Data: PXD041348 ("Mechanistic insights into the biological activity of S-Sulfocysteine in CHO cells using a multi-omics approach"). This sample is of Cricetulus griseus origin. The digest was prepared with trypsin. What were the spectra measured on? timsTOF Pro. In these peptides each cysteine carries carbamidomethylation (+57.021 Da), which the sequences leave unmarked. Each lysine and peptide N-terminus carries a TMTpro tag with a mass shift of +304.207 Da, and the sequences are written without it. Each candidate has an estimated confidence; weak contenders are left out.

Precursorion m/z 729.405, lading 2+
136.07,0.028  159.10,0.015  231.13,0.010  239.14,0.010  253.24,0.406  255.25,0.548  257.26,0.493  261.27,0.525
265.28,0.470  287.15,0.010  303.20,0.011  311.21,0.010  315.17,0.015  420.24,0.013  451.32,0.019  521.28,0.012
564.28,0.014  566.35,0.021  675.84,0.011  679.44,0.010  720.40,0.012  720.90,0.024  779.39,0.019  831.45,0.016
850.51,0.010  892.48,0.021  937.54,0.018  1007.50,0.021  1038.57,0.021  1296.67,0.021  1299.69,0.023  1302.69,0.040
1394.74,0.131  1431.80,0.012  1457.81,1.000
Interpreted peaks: 451.32 [y1]; 566.35 [y2]; 679.44 [y3]; 850.51 [y5]; 937.54 [y6]; 1038.57 [y7]; 420.24 [b1]; 521.28 [b2]; 779.39 [b5]; 892.48 [b6]; 1007.50 [b7]; 720.40 [p-H2O(2+)]; 720.90 [p-NH3(2+)]; 1457.81 [p]
Proposed peptide: DTSGNLDK
Estimated confidence: highly likely
Modifications: only the fixed ones
Chemical formula: C49[13C]14H106N12[15N]4O22
Backbone bonds with an ion: 6 of 7
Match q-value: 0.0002
Organism: Cricetulus griseus
Measured neutral mass: 1456.795 Da
Stretches of unproven order: G4-N5